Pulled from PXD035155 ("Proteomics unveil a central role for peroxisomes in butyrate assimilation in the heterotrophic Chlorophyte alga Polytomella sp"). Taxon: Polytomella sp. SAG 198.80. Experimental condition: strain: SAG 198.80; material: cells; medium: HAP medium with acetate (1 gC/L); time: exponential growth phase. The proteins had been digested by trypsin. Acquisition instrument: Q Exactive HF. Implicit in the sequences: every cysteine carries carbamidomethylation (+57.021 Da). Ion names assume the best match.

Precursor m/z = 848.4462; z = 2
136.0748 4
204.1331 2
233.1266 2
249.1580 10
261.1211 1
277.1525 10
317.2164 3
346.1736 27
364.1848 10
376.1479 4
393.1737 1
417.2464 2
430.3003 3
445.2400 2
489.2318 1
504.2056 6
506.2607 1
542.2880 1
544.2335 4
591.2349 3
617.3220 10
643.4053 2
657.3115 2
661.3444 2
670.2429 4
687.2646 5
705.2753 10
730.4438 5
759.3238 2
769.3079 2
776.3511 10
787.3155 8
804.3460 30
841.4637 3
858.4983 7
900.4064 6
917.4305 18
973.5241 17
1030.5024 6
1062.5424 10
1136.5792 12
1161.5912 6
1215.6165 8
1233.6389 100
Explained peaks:
204.1331  y2 +GK
317.2164  y3 +L
430.3003  y4 +I
643.4053  y6 +NV
730.4438  y7 +S
858.4983  y8 +Q
973.5241  y9 +D
1136.5792  y10 +Y
1233.6389  y11 +P
617.3220  y11^2
277.1525  b2 +YL
364.1848  b3 +S
841.4637  y8-17
1215.6165  y11-18
346.1736  b3-18
445.2400  b4-18
542.2880  b5-18
249.1580  a2
233.1266  int. PY-28
261.1211  int. PY
376.1479  int. PYD
504.2056  int. PYDQ
591.2349  int. PYDQS
705.2753  int. PYDQSN
136.0748  immonium Y
Top candidate: YLSVPYDQSNVILGK
Estimated confidence: almost certain, 99%
Close rivals: n/a
Mods: none | Formula: C78H122N18O24 | Calculated mass: 1694.8879 Da | Error: -5.9 ppm | Backbone bonds with an ion: 11 of 14 | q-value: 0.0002 | Stretches of unproven order: Y1-L2, N10-V11, G14-K15